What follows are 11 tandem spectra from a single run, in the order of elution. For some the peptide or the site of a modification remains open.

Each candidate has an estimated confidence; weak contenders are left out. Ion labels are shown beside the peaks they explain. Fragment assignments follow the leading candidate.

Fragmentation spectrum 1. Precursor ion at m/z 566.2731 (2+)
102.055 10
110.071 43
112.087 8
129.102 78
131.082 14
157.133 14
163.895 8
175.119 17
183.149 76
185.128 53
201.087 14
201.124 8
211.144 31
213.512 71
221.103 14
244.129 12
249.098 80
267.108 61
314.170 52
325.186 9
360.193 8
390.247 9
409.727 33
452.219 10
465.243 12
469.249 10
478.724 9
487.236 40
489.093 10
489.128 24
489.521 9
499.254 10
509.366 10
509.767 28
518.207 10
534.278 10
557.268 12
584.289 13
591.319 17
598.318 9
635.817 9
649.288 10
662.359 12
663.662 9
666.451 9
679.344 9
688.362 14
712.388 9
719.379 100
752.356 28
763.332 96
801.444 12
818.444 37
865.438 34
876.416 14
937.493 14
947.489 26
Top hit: no reliable match

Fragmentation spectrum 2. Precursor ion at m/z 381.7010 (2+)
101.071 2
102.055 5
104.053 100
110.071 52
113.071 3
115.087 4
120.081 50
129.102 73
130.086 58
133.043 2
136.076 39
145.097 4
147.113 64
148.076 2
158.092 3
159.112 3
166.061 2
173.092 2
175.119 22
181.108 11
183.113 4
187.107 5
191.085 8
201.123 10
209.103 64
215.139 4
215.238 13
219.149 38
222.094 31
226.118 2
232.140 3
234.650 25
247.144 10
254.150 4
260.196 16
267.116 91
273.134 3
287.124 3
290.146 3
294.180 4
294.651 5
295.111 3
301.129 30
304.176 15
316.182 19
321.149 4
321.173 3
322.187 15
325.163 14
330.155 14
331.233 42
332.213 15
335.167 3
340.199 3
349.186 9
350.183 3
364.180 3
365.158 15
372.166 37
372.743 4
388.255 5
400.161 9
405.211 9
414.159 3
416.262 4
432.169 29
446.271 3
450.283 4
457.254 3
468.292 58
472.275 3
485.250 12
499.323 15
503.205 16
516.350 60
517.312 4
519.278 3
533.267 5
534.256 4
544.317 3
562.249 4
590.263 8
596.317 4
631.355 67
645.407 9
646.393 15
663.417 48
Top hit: not identified

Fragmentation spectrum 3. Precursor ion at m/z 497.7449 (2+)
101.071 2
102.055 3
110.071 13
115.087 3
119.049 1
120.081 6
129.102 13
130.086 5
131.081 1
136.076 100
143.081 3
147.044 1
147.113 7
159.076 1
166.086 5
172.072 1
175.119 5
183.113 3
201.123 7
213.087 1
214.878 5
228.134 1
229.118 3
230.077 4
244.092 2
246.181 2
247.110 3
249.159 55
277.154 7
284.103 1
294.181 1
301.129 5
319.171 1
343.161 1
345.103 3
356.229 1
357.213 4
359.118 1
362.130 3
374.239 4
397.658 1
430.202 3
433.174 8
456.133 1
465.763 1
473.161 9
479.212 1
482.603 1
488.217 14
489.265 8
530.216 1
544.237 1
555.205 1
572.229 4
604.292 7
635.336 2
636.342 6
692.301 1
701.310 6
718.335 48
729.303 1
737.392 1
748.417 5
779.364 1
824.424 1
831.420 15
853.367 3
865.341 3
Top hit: no reliable match

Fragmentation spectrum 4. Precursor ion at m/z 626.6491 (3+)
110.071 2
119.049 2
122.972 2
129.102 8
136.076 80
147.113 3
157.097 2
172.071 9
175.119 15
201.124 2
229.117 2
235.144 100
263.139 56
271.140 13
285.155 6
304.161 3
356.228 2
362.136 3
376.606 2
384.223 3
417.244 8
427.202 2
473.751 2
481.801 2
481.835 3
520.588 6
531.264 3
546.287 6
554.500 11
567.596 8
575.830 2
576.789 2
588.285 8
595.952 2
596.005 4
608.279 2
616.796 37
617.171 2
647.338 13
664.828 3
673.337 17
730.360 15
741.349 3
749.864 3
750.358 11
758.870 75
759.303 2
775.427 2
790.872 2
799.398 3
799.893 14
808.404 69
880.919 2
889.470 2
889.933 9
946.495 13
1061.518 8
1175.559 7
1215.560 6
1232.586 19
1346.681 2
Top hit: unidentified

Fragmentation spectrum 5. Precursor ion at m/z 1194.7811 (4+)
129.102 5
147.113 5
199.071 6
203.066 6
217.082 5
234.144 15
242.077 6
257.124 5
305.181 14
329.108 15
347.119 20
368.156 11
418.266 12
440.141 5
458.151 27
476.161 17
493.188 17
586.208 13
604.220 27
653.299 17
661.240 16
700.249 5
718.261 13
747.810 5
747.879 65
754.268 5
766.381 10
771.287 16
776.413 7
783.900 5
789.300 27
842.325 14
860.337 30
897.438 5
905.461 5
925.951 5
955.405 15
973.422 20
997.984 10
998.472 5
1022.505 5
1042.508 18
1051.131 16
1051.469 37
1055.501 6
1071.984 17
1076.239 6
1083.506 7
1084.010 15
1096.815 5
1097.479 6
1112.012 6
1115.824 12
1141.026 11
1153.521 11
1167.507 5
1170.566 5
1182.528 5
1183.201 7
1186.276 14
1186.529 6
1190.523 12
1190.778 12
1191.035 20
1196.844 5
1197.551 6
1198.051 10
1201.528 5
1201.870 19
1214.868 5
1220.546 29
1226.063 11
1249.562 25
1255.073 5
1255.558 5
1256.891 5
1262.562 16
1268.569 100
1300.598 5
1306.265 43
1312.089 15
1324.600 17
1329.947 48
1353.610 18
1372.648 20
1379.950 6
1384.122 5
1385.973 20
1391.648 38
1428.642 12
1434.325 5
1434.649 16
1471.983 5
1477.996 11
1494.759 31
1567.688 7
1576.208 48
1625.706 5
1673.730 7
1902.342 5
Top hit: unassigned

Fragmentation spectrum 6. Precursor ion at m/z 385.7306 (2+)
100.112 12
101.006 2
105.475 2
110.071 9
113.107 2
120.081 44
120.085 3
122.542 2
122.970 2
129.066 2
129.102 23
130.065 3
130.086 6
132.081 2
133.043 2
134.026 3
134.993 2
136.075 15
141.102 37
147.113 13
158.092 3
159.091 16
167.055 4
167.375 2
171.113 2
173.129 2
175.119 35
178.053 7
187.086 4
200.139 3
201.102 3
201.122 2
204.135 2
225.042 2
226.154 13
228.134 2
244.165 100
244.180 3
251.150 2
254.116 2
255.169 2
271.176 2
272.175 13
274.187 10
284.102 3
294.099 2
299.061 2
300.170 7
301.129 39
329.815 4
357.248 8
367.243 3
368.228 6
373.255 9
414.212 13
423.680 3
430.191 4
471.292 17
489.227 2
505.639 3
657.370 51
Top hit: unidentified

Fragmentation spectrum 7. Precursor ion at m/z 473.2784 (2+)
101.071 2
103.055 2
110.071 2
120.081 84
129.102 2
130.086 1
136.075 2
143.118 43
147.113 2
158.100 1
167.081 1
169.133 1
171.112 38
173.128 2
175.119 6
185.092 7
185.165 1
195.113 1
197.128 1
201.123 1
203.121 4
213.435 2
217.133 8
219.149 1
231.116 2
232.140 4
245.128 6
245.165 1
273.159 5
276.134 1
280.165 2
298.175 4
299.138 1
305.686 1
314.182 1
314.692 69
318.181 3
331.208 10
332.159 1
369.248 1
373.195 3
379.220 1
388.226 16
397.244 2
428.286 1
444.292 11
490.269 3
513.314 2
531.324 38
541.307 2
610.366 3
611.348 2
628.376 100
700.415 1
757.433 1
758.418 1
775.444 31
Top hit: not identified

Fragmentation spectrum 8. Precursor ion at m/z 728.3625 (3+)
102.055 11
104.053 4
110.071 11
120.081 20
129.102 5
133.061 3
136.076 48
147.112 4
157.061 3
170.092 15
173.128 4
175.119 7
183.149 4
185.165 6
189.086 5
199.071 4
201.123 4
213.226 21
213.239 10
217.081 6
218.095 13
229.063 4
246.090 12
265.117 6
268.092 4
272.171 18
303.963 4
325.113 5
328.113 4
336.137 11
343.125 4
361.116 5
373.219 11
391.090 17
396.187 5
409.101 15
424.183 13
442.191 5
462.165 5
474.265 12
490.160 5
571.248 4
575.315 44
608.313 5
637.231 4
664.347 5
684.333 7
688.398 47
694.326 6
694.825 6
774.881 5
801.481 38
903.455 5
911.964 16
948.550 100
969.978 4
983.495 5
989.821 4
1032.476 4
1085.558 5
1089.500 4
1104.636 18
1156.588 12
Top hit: unidentified

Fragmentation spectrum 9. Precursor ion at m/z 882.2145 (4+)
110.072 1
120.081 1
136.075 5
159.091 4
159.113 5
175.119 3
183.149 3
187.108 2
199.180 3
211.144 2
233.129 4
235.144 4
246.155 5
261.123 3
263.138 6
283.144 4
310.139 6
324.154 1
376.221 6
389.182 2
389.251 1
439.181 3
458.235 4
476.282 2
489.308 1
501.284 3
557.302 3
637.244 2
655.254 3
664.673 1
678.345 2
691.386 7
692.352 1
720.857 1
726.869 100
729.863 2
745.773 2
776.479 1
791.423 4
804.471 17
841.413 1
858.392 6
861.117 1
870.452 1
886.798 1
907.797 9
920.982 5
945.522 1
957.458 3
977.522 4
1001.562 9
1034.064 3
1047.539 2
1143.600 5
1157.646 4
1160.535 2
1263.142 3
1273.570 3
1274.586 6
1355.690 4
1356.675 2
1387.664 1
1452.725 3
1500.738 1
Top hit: unassigned

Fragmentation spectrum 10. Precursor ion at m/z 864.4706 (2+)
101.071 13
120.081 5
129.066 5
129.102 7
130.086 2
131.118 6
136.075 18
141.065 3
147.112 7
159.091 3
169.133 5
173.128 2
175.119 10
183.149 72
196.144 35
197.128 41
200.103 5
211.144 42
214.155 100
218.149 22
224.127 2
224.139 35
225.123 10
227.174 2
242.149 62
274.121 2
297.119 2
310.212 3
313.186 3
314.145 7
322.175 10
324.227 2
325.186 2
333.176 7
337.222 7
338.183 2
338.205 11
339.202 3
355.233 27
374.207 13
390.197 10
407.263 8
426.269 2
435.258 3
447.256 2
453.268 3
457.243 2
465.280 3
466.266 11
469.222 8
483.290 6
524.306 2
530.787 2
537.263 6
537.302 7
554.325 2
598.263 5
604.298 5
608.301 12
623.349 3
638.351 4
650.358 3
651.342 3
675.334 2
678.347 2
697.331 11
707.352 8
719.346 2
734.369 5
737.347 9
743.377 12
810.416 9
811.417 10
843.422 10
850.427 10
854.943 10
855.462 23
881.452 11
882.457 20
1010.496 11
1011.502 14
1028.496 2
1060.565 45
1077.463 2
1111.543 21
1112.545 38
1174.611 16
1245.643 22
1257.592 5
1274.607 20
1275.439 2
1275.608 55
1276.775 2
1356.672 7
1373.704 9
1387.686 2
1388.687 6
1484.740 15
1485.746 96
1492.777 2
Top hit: none found
Some peaks fit a peptide that may have been co-isolated: QLPIYTEAIVEMYR (2+), giving y1 175.119; b2 242.149; y2 338.183; b3 339.202; y3 469.222; y4 598.263; y5 697.331; y6 810.416; y7 881.452; y8 1010.496; y9 1111.543; y10 1274.607; y11 1387.686; y12 1484.740

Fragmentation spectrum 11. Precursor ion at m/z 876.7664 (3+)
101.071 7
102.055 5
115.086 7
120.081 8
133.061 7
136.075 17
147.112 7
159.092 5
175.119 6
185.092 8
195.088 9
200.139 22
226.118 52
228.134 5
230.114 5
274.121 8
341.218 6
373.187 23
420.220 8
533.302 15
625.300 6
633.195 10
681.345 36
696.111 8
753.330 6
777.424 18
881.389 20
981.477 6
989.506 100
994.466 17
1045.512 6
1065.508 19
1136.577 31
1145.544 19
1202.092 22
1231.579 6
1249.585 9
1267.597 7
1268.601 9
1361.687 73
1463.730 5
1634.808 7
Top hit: none found

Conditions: The material is from Mus musculus. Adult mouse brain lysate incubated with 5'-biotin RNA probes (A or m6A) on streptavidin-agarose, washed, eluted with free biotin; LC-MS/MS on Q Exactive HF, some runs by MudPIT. The sample: material: brain lysate; extract: RNA pulldown eluate (biotin elution). Enzyme: trypsin. MS instrument: Q Exactive HF.